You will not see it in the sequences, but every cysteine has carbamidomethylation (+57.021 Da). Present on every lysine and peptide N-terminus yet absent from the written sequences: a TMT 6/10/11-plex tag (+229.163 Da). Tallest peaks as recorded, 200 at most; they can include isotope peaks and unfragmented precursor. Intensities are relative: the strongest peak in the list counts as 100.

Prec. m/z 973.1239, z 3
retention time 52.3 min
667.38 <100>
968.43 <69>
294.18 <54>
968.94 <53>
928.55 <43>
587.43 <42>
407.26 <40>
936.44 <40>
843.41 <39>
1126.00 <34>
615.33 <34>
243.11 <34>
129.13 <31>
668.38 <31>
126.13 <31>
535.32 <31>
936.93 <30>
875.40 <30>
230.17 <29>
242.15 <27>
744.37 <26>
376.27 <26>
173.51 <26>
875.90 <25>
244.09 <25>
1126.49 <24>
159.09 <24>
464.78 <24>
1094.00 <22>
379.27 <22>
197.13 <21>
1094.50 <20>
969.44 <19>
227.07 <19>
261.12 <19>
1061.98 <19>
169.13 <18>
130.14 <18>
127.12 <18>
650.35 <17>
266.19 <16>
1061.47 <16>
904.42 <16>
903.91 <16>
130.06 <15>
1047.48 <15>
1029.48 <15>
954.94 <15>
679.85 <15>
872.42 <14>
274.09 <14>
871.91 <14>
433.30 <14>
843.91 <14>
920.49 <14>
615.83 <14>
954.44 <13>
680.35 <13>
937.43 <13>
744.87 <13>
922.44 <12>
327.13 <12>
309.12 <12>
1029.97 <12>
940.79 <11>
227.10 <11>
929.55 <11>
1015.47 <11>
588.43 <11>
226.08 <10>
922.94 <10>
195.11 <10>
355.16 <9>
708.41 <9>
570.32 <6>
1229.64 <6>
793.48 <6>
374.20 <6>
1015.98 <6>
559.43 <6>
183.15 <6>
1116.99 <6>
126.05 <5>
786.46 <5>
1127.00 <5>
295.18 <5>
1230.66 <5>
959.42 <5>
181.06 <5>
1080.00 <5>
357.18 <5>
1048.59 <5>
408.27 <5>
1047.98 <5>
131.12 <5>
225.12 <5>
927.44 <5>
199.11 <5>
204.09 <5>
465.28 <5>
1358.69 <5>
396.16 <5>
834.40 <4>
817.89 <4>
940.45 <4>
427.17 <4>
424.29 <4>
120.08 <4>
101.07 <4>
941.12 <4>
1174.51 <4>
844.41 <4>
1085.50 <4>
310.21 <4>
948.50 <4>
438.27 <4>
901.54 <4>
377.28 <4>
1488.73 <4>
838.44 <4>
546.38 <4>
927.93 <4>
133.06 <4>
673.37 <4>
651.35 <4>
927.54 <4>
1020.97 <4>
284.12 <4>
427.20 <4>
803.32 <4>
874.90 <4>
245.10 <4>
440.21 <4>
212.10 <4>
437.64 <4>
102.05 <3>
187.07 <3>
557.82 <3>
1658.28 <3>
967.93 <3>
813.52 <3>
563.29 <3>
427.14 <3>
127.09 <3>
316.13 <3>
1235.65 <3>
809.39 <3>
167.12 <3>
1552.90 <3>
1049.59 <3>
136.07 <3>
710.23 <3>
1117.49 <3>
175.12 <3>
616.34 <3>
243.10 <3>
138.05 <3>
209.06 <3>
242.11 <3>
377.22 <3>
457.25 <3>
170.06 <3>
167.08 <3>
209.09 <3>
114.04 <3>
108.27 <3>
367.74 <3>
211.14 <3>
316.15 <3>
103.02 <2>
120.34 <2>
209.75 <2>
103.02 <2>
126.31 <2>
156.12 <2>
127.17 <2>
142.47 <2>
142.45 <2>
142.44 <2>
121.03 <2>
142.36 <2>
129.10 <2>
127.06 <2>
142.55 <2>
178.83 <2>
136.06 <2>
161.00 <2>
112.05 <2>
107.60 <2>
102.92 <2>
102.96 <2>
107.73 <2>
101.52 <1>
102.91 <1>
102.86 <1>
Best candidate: KPEDWDEEM(ox)DGEWEPPVIQN
Match probability: 0.99
Next best: -
Molecular formula: C123[13C]8H191N27[15N]2O44S | Calculated monoisotopic mass: 2916.3530 Da | Share of listed intensity explained: 60% | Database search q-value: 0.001 | Protein match: Calreticulin (CALR, P27797) | Taxon: Homo sapiens | Cleavage: one end was not made by the enzyme | Order taken from the database: P2-E3, P16-V17
Assigned peaks: 101.07 imm(Q); 102.05 imm(E); 126.13 reporter ion; 127.12 reporter ion; 129.13 reporter ion; 130.14 reporter ion; 133.06 y1; 159.09 imm(W); 167.12 int PP-CO; 169.13 int PV-CO; 187.07 int GE; 195.11 int PP; 197.13 int PV; 199.11 int PE-CO; 209.09 int PE-H2O; 227.10 int PE; 230.17 whole tag; 242.15 int IQ; 243.11 y2-H2O; 244.09 y2-NH3; 245.10 y2-NH3 13C; 261.12 y2; 294.18 int PPV; 295.18 int PPV 13C; 310.21 int PVI; 316.13 int EW; 357.18 y3-NH3; 374.20 y3; 407.26 b3(2+); 438.27 int PVIQ; 464.78 b4(2+); 465.28 b4(2+) 13C; 535.32 int PPVIQ; 557.82 b5(2+); 559.43 a1; 570.32 y5; 587.43 b1; 588.43 b1 13C; 615.33 b6(2+); 615.83 b6(2+) 13C; 616.34 b6(2+) 13C2; 650.35 y6-NH3; 651.35 y6-NH3 13C; 667.38 y6; 668.38 y6 13C; 679.85 b7(2+); 680.35 b7(2+) 13C; 744.37 b8(2+); 744.87 b8(2+) 13C; 813.52 b3; 817.89 b9(2+); 875.40 b10(2+); 875.90 b10(2+) 13C; 903.91 b11(2+); 904.42 b11(2+) 13C; 928.55 b4; 929.55 b4 13C; 959.42 b12-H2O(2+); 968.43 b12(2+); 968.94 b12(2+) 13C; 969.44 b12(2+) 13C2; 1061.47 b13(2+); 1061.98 b13(2+) 13C; 1116.99 b14-H2O(2+); 1117.49 b14-H2O(2+) 13C; 1126.00 b14(2+); 1126.49 b14(2+) 13C; 1127.00 b14(2+) 13C2; 1174.51 b15(2+); 1229.64 b6; 1358.69 b7

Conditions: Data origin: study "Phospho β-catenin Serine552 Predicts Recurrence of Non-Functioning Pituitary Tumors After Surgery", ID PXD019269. Biological source: Homo sapiens. The protein sample was treated with trypsin for digestion. Spectra from LTQ Orbitrap, fragmentation method HCD.